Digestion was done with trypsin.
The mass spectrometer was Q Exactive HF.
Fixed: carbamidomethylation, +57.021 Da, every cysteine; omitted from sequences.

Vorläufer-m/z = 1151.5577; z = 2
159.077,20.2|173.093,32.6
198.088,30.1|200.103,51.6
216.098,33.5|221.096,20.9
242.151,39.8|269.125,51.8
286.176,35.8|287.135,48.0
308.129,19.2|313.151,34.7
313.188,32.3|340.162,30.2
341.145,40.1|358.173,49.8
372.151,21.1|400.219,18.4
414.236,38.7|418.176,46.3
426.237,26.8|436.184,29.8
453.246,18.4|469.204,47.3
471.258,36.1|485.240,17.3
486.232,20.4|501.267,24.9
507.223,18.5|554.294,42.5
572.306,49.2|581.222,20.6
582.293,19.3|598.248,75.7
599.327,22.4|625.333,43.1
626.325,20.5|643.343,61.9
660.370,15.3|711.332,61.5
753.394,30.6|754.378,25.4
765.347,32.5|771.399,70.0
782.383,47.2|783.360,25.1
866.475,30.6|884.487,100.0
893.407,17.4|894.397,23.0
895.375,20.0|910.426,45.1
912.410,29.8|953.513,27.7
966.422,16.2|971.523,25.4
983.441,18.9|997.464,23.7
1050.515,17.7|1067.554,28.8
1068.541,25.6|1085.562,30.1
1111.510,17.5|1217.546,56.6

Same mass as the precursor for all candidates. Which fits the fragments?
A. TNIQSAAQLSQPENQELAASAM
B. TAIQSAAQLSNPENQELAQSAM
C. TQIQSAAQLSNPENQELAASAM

B - TAIQSAAQLSNPENQELAQSAM.

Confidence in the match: 0.99
Peak assignments:
y2 221.096
y3 308.129
y4 436.184
y5 507.223
y11 1217.546
b2 173.093
b3 286.176
b4 414.236
b5 501.267
b6 572.306
b7 643.343
b8 771.399
b9 884.487
b10 971.523
b11 1085.562
y4-H2O 418.176
b6-H2O 554.294
b7-H2O 625.333
b8-H2O 753.394
b8-NH3 754.378
b9-H2O 866.475
b10-H2O 953.513
b11-H2O 1067.554
b11-NH3 1068.541
SA internal 159.077
QS-H2O internal 198.088
AQ internal 200.103
QS internal 216.098
IQ internal 242.151
QSA-H2O internal 269.125
QSA internal 287.135
AIQ internal 313.188
NPE internal 341.145
QSAA internal 358.173
ENQ internal 372.151
AIQS internal 400.219
PENQ internal 469.204
NQEL internal 485.240
PENQE internal 598.248
PENQEL internal 711.332